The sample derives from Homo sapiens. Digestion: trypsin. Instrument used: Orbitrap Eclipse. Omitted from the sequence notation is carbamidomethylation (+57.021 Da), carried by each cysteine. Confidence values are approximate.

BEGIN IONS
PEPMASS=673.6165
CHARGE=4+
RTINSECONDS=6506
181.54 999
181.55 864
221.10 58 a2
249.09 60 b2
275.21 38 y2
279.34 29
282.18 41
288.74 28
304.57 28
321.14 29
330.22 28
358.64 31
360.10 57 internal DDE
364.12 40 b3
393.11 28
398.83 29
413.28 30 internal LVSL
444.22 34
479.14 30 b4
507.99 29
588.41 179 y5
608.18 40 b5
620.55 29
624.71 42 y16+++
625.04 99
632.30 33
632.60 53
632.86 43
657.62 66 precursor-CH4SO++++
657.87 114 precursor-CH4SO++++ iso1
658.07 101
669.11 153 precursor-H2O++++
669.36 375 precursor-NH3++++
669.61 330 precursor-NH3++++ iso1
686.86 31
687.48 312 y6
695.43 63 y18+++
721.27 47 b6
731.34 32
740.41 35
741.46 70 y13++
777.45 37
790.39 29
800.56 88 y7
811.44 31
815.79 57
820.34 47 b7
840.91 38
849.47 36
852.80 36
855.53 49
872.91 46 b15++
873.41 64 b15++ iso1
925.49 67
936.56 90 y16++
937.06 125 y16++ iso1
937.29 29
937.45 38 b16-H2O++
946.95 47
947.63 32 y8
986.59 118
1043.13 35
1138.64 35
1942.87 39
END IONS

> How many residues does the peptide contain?
Its length is 23 residues.

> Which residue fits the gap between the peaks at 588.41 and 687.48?
Difference 99.07, in line with valine (V) (residue mass 99.07).

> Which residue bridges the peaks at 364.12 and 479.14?
A residue mass of 115.03, that of aspartate (D), matches the observed gap of 115.02.

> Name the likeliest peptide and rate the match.
M(ox)TDDELVYNIHLAVNFLVSLLKK - 0.99

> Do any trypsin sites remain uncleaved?
Uncut after K22; total 1.

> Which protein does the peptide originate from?
Large ribosomal subunit protein uL1 (RPL10A, P62906), residues 174 to 196.

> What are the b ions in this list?
b2, b3, b4, b5, b6, b7 and b15.

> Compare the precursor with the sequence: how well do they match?
Compared with the calculated m/z (673.6161), the error amounts to +0.6 ppm.